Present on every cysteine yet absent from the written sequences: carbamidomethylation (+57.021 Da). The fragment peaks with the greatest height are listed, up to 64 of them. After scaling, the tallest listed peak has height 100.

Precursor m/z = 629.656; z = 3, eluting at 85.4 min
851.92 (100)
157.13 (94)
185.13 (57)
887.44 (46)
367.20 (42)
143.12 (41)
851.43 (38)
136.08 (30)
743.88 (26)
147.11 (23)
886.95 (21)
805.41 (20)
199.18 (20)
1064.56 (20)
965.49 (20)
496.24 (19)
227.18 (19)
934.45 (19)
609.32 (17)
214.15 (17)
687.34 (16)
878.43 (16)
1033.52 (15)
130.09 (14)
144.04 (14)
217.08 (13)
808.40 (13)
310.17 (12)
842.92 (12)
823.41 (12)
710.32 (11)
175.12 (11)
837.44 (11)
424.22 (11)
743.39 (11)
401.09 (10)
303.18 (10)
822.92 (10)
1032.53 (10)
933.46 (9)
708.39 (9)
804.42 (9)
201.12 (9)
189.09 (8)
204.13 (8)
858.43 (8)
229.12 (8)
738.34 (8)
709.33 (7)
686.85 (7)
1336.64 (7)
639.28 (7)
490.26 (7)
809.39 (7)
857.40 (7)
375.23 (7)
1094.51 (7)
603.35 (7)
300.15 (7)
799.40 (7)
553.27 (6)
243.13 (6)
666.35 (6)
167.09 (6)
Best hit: no reliable match

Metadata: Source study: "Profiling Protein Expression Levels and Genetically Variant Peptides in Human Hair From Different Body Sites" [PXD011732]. Taxonomy: Homo sapiens. Hair shafts were rinsed and heated overnight in sodium dodecanoate buffer with dithioerythritol, alkylated with iodoacetamide, and detergent was removed by ethyl acetate extraction; trypsin digestion; nanoLC-MS/MS on a Q Exactive Orbitrap. The protein sample was treated with trypsin for digestion. Acquisition details: instrument Q Exactive, fragmentation HCD.